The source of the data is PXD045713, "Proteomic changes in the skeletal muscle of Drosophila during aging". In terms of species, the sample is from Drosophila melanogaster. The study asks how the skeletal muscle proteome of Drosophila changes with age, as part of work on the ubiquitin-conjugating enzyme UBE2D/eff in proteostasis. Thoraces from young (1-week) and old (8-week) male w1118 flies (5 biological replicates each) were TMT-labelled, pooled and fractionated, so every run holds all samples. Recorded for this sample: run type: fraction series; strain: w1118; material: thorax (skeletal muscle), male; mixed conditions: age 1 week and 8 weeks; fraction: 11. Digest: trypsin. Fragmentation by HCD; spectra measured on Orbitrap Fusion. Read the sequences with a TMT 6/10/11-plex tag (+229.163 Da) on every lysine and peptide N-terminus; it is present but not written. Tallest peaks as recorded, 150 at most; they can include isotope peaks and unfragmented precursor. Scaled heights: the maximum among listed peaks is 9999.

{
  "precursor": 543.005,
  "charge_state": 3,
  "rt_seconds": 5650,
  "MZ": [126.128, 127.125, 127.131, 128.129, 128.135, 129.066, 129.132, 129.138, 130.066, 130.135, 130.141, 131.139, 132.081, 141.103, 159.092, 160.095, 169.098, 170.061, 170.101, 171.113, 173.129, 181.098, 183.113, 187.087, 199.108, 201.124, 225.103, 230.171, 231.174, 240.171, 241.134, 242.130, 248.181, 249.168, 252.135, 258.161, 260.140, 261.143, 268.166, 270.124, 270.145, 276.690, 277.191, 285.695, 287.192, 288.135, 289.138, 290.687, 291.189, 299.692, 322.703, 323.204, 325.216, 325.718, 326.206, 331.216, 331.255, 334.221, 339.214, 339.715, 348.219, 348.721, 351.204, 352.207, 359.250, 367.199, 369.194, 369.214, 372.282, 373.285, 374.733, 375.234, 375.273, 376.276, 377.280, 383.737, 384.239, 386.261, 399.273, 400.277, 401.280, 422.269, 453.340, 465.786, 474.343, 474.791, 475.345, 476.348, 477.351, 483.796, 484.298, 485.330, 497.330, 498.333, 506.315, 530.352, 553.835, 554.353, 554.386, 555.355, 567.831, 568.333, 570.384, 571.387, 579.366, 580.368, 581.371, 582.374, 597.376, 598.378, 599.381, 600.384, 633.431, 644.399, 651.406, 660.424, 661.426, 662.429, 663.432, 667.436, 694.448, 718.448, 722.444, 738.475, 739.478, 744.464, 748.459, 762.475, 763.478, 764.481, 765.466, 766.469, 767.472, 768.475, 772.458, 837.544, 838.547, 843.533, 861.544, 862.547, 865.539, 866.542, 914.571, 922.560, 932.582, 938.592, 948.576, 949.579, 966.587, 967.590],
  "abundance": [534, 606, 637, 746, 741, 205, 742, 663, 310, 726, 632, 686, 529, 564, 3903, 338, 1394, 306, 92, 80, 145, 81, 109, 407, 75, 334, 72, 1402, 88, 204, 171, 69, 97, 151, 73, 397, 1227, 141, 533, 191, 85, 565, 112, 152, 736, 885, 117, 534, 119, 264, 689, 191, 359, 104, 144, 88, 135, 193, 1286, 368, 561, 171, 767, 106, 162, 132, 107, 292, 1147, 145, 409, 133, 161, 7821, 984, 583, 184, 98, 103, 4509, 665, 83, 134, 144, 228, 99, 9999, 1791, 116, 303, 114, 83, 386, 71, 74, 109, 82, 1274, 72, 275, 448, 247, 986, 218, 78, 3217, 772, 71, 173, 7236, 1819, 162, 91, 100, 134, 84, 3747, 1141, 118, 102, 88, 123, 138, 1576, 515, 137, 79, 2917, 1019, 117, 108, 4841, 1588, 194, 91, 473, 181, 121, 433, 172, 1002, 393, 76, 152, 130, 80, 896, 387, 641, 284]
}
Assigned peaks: 376.28: y1 | 475.35: y2 | 661.43: y3 | 331.22: y3++ | 762.48: y4 | 861.54: y5 | 932.58: y6 | 287.19: b1 | 400.28: b2 | 497.33: b3 | 598.38: b4 | 766.47: b6 | 865.54: b7 | 966.59: b8 | 359.25: y1-NH3 | 644.40: y3-NH3 | 322.70: y3-NH3++ | 744.46: y4-H2O | 843.53: y5-H2O | 422.27: y5-H2O++ | 914.57: y6-H2O | 506.32: y7-H2O++ | 580.37: b4-H2O | 748.46: b6-H2O | 948.58: b8-H2O | 372.28: a2 | 570.38: a4 | 738.48: a6 | 837.54: a7 | 938.59: a8 | 141.10: int(PA-CO) | 169.10: int(PA) | 171.11: int(AV) | 173.13: int(VT-CO) | 181.10: int(PT-H2O) | 183.11: int(VT-H2O) | 199.11: int(PT) | 201.12: int(VT) | 252.14: int(TPA-H2O) | 260.14: int(TW-CO) | 268.17: int(PAV) | 270.12: int(TW-H2O) | 270.15: int(TPA) | 288.14: int(TW) | 367.20: int(PTPA) | 369.21: int(TPAV) | 159.09: imm. W | 230.17: whole tag | 126.13: reporter | 127.13: reporter | 127.13: reporter | 128.13: reporter | 128.14: reporter | 129.13: reporter | 129.14: reporter | 130.14: reporter | 130.14: reporter | 131.14: reporter | 160.10: imm. W isotope | 170.10: int(PA) isotope | 231.17: whole tag isotope | 261.14: int(TW-CO) isotope | 289.14: int(TW) isotope | 323.20: y3-NH3++ isotope | 373.29: a2 isotope | 377.28: y1 isotope | 401.28: b2 isotope | 476.35: y2 isotope | 477.35: y2 2nd isotope | 498.33: b3 isotope | 571.39: a4 isotope | 581.37: b4-H2O isotope | 582.37: b4-H2O 2nd isotope | 599.38: b4 isotope | 600.38: b4 2nd isotope | 662.43: y3 isotope | 663.43: y3 2nd isotope | 739.48: a6 isotope | 763.48: y4 isotope | 764.48: y4 2nd isotope | 767.47: b6 isotope | 768.48: b6 2nd isotope | 838.55: a7 isotope | 862.55: y5 isotope | 866.54: b7 isotope | 949.58: b8-H2O isotope | 967.59: b8 isotope
Rank 1: GLPTPAVTWVK
Estimated confidence: 0.99
Competing matches: n/a
Mods: only the fixed ones | Calculated monoisotopic mass: 1625.9911 Da | Cleavages seen: 10 of 10 | Source protein: Stretchin-Mlck, isoform R (Strn-Mlck, A1ZA73) | Location: 1370-1380 | Organism: Drosophila melanogaster | Measured neutral mass: 1625.993 Da | Stretches of unproven order: none